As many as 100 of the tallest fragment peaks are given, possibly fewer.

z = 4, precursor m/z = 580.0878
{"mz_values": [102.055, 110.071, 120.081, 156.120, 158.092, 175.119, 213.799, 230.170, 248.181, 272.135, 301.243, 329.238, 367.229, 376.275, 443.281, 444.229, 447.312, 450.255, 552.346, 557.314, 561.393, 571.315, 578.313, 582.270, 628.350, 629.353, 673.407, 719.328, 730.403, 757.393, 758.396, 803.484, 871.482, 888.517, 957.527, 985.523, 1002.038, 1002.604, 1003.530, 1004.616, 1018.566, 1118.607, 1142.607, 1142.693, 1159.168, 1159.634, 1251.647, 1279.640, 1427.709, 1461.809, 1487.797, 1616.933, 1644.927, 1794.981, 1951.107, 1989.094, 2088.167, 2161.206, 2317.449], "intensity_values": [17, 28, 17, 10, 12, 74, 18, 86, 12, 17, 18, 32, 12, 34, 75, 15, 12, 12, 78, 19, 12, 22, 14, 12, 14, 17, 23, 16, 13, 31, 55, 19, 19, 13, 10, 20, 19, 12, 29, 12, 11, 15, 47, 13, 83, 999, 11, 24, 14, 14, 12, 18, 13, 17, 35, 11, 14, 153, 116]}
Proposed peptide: [TMT6plex]-VGSK[TMT6plex]C[Carbamidomethyl]C[Carbamidomethyl]K[TMT6plex]HPEAK[TMT6plex]
Match confidence: good
Close rivals: none in contention
Mods: a TMT 6/10/11-plex tag on the N-terminus, a TMT 6/10/11-plex tag on K4, carbamidomethylation on C5, carbamidomethylation on C6, a TMT 6/10/11-plex tag on K7 and a TMT 6/10/11-plex tag on K12
Precursor error: +0.1 ppm
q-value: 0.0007
Protein match: Albumin (ALB, P02768)
Protein positions: 457-468
Precursor neutral mass: 2316.322 Da
Order not fixed by the main ion series: G2-K4, C5-H8, P9-E10
Matched peaks: 376.275 = y(1) +K[TMT6plex] | 447.312 = y(2) +A | 673.407 = y(4) +PE | 1487.797 = y(8) | 1989.094 = y(11) +GSK[TMT6plex] | 329.238 = b(1) +[TMT6plex]-V | 1644.927 = b(8) | 957.527 = y(10)-H2O²⁺ | 301.243 = a(1) | 1616.933 = a(8) | 1159.168 = precursor²⁺ | 102.055 = imm(E) | 110.071 = imm(H) | 230.170 = tag ion

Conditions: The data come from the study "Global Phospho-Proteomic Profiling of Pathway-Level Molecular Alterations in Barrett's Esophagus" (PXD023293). The biological material was derived from Homo sapiens. Protease used: trypsin. These spectra were measured on Q Exactive HF-X. The peak lists were processed by MaxQuant, which moves fragments of known charge to their 1+ m/z.